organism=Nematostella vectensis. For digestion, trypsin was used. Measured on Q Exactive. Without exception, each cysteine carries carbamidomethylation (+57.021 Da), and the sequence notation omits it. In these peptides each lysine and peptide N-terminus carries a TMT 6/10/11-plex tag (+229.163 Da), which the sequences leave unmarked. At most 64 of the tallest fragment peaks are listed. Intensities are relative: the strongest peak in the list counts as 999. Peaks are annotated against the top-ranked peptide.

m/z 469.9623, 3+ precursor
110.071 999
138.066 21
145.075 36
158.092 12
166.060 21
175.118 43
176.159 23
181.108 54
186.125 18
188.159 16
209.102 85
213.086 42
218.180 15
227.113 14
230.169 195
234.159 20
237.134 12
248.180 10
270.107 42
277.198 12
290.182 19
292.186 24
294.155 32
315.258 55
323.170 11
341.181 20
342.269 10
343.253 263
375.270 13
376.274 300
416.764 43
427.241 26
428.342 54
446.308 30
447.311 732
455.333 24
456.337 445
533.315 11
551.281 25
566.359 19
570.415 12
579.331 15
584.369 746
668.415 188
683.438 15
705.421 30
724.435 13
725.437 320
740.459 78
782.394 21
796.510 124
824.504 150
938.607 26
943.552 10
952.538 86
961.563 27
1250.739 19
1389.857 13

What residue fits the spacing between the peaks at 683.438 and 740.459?
Gap of 57.021 observed, consistent with residue mass 57.021 for glycine (G).

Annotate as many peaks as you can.
110.071 -> immonium H, 181.108 -> HA-CO internal, 209.102 -> HA internal, 213.086 -> PD internal, 230.169 -> tag ion, 237.134 -> VH internal, 270.107 -> PDG internal, 294.155 -> GVH internal, 315.258 -> a1, 343.253 -> b1, 376.274 -> y1, 428.342 -> a2, 447.311 -> y2, 456.337 -> b2, 533.315 -> y8^2+, 566.359 -> y3-H2O, 584.369 -> y3, 668.415 -> b4, 683.438 -> y4, 725.437 -> b5, 740.459 -> y5, 796.510 -> a6, 824.504 -> b6, 943.552 -> b7-H2O, 952.538 -> y7, 961.563 -> b7

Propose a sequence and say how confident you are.
LIPDGVHAK, 0.99

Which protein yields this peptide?
60S ribosomal protein L10 (NEMVEDRAFT_v1g178746, A7RJH6), residues 190 to 198.